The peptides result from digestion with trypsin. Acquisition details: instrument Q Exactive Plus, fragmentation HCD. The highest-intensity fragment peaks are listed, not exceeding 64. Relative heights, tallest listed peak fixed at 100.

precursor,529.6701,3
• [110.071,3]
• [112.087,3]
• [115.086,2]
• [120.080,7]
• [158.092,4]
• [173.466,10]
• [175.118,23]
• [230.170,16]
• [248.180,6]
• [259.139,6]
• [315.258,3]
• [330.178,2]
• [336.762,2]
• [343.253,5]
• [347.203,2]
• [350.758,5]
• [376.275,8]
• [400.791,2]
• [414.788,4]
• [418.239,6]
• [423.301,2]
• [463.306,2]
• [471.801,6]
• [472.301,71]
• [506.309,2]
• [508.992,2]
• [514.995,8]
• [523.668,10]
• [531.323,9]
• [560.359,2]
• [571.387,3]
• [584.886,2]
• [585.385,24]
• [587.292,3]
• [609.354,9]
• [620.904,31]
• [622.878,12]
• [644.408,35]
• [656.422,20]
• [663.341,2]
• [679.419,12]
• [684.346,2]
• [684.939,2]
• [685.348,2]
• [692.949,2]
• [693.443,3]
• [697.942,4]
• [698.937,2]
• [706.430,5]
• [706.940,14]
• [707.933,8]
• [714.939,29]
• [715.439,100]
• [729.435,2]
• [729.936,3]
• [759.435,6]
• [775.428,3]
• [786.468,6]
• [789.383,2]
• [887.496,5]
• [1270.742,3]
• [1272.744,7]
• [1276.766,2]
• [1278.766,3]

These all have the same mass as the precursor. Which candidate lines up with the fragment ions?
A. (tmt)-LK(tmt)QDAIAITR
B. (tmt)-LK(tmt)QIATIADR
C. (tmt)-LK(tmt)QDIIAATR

Candidate C. Ion types: b and y; matched: 11 for A, 8 for B and 16 for C.

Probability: 99%
Marked peaks: [(112.087, "immonium R-17"), (158.092, "y1-17"), (175.118, "y1"), (230.170, "intact tag"), (259.139, "y2-17"), (315.258, "a1"), (330.178, "y3-17"), (343.253, "b1"), (347.203, "y3"), (350.758, "b2^2"), (414.788, "b3^2"), (418.239, "y4"), (472.301, "b4^2"), (523.668, "precursor-18^3"), (531.323, "y5"), (585.385, "b6^2"), (620.904, "b7^2"), (622.878, "y9^2"), (644.408, "y6"), (656.422, "b8^2"), (697.942, "b9-18^2"), (706.940, "b9^2"), (759.435, "y7"), (887.496, "y8")]